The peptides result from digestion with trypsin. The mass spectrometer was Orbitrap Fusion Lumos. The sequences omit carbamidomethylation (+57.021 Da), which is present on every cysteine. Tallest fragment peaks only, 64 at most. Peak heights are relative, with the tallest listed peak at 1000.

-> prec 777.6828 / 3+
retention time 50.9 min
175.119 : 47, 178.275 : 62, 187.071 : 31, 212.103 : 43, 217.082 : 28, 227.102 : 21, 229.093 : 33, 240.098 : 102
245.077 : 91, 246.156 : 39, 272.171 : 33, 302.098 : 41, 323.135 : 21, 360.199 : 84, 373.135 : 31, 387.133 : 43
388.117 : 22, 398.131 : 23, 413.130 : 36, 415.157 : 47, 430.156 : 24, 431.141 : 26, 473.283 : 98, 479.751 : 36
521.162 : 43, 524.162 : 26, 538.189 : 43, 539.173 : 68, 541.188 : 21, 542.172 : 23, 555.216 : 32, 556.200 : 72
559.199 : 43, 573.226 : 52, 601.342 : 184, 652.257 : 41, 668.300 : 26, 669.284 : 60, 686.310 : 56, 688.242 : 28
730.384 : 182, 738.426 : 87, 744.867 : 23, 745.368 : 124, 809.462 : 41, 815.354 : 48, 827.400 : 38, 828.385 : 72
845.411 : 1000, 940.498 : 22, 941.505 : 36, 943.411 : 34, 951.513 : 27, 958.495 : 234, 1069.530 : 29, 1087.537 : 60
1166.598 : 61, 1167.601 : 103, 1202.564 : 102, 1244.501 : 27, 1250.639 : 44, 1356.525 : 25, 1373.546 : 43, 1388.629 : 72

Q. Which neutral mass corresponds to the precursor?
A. The neutral mass is 2330.027 Da, from (m/z − 1.00728) × 3.

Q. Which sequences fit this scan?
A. NNGESAIEQGEDEIN(+0.98)EQLNAR
Confidence in the match: confident
Alternative assignments: none in contention

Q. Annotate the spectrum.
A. y7 = 845.411, y8 = 958.495, y5 = 601.342, y6 = 730.384, y10 = 1202.564, y4 = 473.283, internal ED = 245.077, y3 = 360.199, y7-17 = 828.385, b6-17 = 556.200, y12 = 1388.629, y9 = 1087.537, b7-17 = 669.284, b7 = 686.310, b6 = 573.226, b8 = 815.354, b4 = 415.157, y1 = 175.119, b13 = 1373.546, internal GED = 302.098, y2 = 246.156, y7-18 = 827.400, y8(2+) = 479.751, b9 = 943.411, b2 = 229.093, b6-18 = 555.216, internal N(+0.98)EQ = 373.135, internal GE = 187.071, y9-18 = 1069.530, internal ES = 217.082, b12 = 1244.501, b7-18 = 668.300, internal GEDE = 431.141, b13-17 = 1356.525, internal QGED = 430.156, b4-17 = 398.131

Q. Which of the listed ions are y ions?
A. y1, y2, y3, y4, y5, y6, y7, y8, y9, y10 and y12.